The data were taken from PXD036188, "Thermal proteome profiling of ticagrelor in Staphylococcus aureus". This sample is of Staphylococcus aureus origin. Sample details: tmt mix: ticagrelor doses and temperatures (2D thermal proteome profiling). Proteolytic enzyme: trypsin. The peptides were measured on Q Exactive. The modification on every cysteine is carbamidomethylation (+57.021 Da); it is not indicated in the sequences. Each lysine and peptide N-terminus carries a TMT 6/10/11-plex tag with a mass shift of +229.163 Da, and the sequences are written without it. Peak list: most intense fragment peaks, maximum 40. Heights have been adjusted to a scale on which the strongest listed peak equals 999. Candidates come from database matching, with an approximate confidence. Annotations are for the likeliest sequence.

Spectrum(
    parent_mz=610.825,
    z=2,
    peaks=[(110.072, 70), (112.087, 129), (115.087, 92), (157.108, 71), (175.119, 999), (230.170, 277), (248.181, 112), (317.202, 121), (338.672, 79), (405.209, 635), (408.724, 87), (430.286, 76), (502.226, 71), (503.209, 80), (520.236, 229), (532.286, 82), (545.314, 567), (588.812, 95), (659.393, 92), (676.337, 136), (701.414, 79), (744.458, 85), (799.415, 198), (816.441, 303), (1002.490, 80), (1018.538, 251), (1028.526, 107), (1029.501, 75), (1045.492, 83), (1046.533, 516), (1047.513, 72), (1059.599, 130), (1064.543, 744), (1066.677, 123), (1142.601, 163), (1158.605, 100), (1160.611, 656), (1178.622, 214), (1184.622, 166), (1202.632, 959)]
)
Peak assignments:
- 175.119: y1 +R
- 405.209: y3 +TE
- 520.236: y4 +D
- 676.337: y5 +R
- 338.672: y5^2
- 317.202: b1 +S
- 430.286: b2 +I
- 545.314: b3 +D
- 701.414: b4 +R
- 816.441: b5 +D
- 408.724: b5^2
- 1046.533: b7 +TE
- 157.108: y1-H2O
- 502.226: y4-H2O
- 503.209: y4-NH3
- 799.415: b5-NH3
- 1028.526: b7-H2O
- 1029.501: b7-NH3
- 1018.538: a7
- 112.087: imm. R-NH3
- 230.170: intact tag
Candidate: SIDRDTER
Reliability: very strong, 99%
Runners-up: -
Modifications: only the fixed ones | Chemical formula: C46[13C]4H86N15[15N]O19 | Theoretical neutral mass: 1219.6360 Da | Cleavages seen: 6 of 7 | Taxon: Staphylococcus aureus | Observed mass: 1219.635 Da